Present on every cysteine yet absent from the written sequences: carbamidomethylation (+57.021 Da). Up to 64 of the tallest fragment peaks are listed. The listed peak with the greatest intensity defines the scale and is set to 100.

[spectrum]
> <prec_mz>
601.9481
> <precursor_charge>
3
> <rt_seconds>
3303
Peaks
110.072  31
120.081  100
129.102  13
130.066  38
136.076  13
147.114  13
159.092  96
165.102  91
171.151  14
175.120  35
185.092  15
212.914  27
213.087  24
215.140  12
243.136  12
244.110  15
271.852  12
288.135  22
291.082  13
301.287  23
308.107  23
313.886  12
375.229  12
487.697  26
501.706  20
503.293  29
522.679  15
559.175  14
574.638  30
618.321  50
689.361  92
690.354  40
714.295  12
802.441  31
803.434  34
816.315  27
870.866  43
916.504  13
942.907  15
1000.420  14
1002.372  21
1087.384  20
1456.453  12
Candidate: FHQCDAGWLADQTVR [near certain, 99%]
Modifications: only the fixed ones
Molecular formula: C78H114N24O24S
Theoretical neutral mass: 1802.8159 Da
Precursor error: +3.7 ppm
Share of listed intensity explained: 46%
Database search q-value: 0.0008
Protein: Aggrecan core protein (ACAN, P16112)
Position in protein: 196-210
Observed mass: 1802.822 Da
Cleavage: one end was not made by the enzyme
Stretches of unproven order: F1-G7, T13-V14
Peak identities: 175.120 -> y1 +R, 375.229 -> y3 +TV, 503.293 -> y4 +Q, 618.321 -> y5 +D, 689.361 -> y6 +A, 802.441 -> y7 +L, 816.315 -> b7, 1002.372 -> b8 +W, 501.706 -> b8^2, 244.110 -> int(GW), 110.072 -> immonium H, 120.081 -> immonium F, 159.092 -> immonium W

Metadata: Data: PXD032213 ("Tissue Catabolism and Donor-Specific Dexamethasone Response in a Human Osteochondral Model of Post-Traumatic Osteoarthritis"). Taxonomy: Homo sapiens. Sample conditions: material: articular cartilage; clinical group: normal (Collins grade 0-1); treatment: no treatment; time: 21 days culture; medium: low-glucose phenol red-free DMEM. Enzyme used for proteolysis: trypsin. Instrument = Q Exactive HF-X; fragmentation = HCD.